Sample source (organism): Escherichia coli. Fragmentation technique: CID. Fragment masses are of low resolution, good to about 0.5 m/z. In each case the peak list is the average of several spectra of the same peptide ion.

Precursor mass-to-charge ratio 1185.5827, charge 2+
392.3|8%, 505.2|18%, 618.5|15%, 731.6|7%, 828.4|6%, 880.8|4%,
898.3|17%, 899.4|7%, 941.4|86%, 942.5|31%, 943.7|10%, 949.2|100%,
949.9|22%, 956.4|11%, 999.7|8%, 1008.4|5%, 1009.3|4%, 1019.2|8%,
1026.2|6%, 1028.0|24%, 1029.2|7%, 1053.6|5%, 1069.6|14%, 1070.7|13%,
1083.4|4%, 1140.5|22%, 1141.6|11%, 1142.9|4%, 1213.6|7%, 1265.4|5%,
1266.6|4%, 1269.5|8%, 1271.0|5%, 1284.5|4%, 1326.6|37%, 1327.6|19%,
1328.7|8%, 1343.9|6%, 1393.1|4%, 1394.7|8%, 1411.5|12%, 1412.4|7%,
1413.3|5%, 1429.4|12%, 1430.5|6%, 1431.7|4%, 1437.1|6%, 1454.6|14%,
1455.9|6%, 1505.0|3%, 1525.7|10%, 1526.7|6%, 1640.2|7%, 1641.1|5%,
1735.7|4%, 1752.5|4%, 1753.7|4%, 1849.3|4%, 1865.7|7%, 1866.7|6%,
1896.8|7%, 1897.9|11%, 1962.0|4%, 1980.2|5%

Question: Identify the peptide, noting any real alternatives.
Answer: EWGTPC(+57.02)NAQGEAQPLLILGMGK
Posterior probability: 99%

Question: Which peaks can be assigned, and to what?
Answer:
- 392.3: y_4
- 505.2: y_5
- 618.5: y_6
- 941.4: y_9
- 1069.6: y_10
- 1140.5: y_11
- 1269.5: y_12
- 1326.6: y_13
- 1454.6: y_14
- 1525.7: y_15
- 1896.8: y_18
- 949.2: y_18^2
- 1028.0: y_20^2
- 1429.4: b_13
- 1752.5: b_16
- 1865.7: b_17
- 898.3: b_8-18
- 1026.2: b_9-18
- 1083.4: b_10-18
- 1284.5: b_12-17
- 1411.5: b_13-18
- 1735.7: b_16-17
- 1962.0: b_18-17
- 942.5: y_9+i
- 1141.6: y_11+i
- 1327.6: y_13+i
- 1430.5: b_13+i
- 1753.7: b_16+i
- 1866.7: b_17+i

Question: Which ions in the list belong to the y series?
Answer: y4, y5, y6, y9, y10, y11, y12, y13, y14, y15, y18 and y20.

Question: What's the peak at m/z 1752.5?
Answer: You are looking at b_16 at m/z 1752.5, which corresponds to the first 16 residues (EWGTPCNAQGEAQPLL), charge 1+.

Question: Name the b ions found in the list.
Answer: b13, b16 and b17.

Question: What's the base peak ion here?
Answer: m/z 949.2 is y_18^2: the last 18 residues (PCNAQGEAQPLLILGMGK), charge 2+.